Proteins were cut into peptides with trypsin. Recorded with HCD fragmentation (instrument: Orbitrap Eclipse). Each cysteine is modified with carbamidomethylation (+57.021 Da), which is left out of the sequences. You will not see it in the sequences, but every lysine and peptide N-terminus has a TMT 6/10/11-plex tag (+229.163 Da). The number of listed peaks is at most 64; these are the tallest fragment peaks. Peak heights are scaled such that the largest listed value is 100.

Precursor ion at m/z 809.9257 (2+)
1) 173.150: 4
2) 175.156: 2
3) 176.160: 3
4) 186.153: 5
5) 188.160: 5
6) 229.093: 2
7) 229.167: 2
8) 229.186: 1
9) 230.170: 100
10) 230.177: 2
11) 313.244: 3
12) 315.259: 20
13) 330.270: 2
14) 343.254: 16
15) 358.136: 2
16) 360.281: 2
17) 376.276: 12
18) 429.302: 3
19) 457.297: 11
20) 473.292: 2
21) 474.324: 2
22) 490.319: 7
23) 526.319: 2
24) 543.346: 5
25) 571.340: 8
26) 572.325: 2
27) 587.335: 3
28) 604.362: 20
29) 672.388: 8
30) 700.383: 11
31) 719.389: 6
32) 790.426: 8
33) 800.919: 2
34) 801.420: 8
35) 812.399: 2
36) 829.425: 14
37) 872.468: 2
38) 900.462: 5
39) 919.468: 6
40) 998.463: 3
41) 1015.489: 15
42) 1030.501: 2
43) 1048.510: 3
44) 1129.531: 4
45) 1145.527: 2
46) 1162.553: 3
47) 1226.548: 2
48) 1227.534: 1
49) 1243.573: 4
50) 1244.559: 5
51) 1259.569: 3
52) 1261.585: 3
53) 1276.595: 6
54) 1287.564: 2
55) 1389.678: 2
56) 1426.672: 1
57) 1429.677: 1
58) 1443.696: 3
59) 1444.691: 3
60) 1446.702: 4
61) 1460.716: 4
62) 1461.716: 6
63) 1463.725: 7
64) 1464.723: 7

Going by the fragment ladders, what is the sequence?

Precursor m/z 809.9257, charge 2+, neutral mass 1617.837 Da.

Here is the y series, read from the C-terminus and starting from water plus a proton (19.018):
y1 376.276: +357.258 = K(+229.16)
y2 490.319: +114.043 = N
y3 604.362: +114.043 = N
y4 719.389: +115.027 = D
y5 790.426: +71.037 = A
y6 919.468: +129.042 = E
y7 1048.510: +129.042 = E
y8 1162.553: +114.043 = N
y9 1276.595: +114.042 = N
Taking the last y ion from MH+ leaves 342.25 = L/I with the terminal +229.16

b ions read from the N-terminal end; the starting point is a proton (1.007):
b1 343.254: +342.247 = L/I with the terminal +229.16
b2 457.297: +114.043 = N
b3 571.340: +114.043 = N
b4 700.383: +129.043 = E
b5 829.425: +129.042 = E
b6 900.462: +71.037 = A
b7 1015.489: +115.027 = D
b8 1129.531: +114.042 = N
b9 1243.573: +114.042 = N
Final b -> MH+ less water: 357.26 = K(+229.16)

The peptide comes out as INNEEADNNK, calculated mass 1617.836 Da. The masses do not tell L from I, so that choice is not read from the ladders.

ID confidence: 0.99
Peak identities: intact tag at 230.170; a1 at 315.259; y3 at 604.362; b1 at 343.254; b7 at 1015.489; b5 at 829.425; y1 at 376.276; b4 at 700.383; b2 at 457.297; a4 at 672.388; b3 at 571.340; y5 at 790.426; y2 at 490.319; y4 at 719.389; y9 at 1276.595; y6 at 919.468; b6 at 900.462; a3 at 543.346; b8 at 1129.531; b9 at 1243.573; y9-NH3 at 1259.569; y3-NH3 at 587.335; y8 at 1162.553; y7 at 1048.510; a2 at 429.302; b7-NH3 at 998.463; NN internal at 229.093; y2-NH3 at 473.292; NNE internal at 358.136; y8-NH3 at 1145.527; parent-H2O²⁺ at 800.919; y7-H2O at 1030.501; a6 at 872.468; b5-NH3 at 812.399; b9-NH3 at 1226.548